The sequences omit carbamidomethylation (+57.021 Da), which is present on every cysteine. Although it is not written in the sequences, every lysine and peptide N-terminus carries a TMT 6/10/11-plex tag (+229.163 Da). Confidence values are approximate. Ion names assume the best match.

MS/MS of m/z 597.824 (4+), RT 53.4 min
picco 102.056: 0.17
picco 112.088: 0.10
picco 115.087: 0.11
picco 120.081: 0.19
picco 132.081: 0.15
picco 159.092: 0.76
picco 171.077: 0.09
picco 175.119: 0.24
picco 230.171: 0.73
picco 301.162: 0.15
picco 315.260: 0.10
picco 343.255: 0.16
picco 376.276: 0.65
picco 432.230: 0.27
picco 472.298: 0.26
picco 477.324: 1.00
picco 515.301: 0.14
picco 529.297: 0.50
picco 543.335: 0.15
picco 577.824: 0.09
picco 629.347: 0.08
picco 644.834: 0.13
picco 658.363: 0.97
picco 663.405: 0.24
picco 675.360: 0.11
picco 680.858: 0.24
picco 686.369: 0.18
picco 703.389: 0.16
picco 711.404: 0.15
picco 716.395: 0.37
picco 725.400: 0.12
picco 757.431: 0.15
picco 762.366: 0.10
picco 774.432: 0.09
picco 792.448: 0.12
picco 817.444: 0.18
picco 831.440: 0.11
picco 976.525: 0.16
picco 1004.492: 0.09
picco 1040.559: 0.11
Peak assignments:
376.276 y1
477.324 y2
663.405 y3
792.448 y4
343.255 b1
472.298 b2
543.335 b3
658.363 b4
757.431 b5
529.297 b8^2
577.824 b9^2
725.400 b12^2
774.432 y4-H2O
1040.559 b8-NH3
716.395 b12-H2O^2
315.260 a1
301.162 int. SGR
102.056 E immonium
112.088 R-NH3 immonium
159.092 W immonium
230.171 intact tag
Peptide candidates:
  LEADVSGRPPPTM(+15.99)EWTK	near certain
Mods: oxidation on M13; Formula: C100[13C]8H172N24[15N]2O32S; Share of listed intensity explained: 71%; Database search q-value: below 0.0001; Observed mass: 2387.267 Da; Order taken from the database: S6-R8, P10-T12

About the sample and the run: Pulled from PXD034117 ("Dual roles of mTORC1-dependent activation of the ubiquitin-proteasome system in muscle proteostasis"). Sample: Mus musculus. Sample details: material: skeletal muscle. The digesting enzyme was trypsin. The instrument in this experiment was Q Exactive HF.